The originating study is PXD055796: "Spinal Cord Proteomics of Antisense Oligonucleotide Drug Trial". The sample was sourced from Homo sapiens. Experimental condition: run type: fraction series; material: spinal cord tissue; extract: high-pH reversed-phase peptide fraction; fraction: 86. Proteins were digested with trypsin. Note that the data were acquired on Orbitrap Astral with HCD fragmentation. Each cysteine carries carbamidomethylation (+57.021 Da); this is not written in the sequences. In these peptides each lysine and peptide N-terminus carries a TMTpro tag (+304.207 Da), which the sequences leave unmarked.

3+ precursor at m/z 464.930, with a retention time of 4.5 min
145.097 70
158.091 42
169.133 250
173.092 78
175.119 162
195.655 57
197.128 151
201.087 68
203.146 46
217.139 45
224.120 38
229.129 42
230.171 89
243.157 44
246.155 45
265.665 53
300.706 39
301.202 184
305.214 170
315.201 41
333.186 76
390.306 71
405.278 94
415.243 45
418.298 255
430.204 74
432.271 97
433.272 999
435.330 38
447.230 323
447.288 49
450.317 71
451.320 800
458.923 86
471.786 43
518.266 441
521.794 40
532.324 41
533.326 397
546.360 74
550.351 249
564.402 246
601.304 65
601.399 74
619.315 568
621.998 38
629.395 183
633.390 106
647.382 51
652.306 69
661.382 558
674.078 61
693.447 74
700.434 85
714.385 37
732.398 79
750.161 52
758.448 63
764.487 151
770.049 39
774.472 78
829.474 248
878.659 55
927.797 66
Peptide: LDQLTANSAR - confident
Mods: only the fixed ones; Intensity explained: 41%; Bond coverage: 9 of 9; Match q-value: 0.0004; Measured neutral mass: 1391.768 Da; Order not fixed by the main ion series: none
Peak assignments:
y1-NH3	158.091
y1	175.119
y4^2+	224.120
y2-NH3	229.129
y2	246.155
cleaved tag	305.214
y3	333.186
a1	390.306
b1	418.298
y4-NH3	430.204
y4	447.230
parent-H2O^3+	458.923
y5	518.266
b2	533.326
y6-H2O	601.304
y6	619.315
a3	633.390
b3	661.382
y7-H2O	714.385
y7	732.398
b4	774.472